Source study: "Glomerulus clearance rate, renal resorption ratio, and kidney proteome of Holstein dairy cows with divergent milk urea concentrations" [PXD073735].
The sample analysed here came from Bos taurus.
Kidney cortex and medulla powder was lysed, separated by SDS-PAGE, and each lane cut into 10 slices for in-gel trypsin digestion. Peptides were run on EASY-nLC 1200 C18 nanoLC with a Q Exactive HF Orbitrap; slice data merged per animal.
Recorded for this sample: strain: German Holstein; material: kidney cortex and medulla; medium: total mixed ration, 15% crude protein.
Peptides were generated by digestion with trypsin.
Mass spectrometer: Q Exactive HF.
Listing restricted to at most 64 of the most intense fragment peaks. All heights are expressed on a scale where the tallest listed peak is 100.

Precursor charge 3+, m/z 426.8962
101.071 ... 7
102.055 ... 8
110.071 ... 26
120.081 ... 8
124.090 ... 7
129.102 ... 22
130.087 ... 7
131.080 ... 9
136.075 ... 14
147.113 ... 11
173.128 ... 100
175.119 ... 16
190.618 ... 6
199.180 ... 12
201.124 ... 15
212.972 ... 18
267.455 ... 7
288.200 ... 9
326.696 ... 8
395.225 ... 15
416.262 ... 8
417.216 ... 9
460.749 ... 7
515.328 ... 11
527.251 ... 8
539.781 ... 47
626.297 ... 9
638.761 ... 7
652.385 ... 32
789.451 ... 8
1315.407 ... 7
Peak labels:
175.119: y1 +R
416.262: y3 +LQ
515.328: y4 +V
652.385: y5 +H
326.696: y5++
789.451: y6 +H
395.225: y6++
460.749: y7++ +M
539.781: y9++ +SA
201.124: b2 +TV
173.128: a2
101.071: Q immonium
110.071: H immonium
Ranking:
1) TVSAMHHVLQR (0.99)
Modifications: none; Molecular formula: C54H91N19O15S; Monoisotopic mass: 1277.6663 Da; Matched intensity: 63%; Cleavages seen: 7 of 10; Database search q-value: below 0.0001; Protein match: Pyridoxal kinase (PDXK, Q0II59); Neutral mass: 1277.667 Da; Order not shown by the fragments: T1-V2, S3-A4, L9-Q10